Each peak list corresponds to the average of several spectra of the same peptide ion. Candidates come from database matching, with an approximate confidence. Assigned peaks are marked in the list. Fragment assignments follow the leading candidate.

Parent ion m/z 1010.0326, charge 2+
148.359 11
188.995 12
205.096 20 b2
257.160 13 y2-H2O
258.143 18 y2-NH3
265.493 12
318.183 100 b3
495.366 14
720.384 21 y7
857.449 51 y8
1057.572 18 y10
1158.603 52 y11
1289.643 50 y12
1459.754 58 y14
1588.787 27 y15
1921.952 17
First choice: FGIIEGLMTTVHATTATQK
Probability correct: 0.99
Alternatives: -
PTMs: none | Calculated mass: 2018.0507 Da | Protein's organism: Escherichia coli | Order taken from the database: F1-G2, G6-L7, T10-V11, A13-K19

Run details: The specimen is from Escherichia coli. Method used for fragmentation: HCD.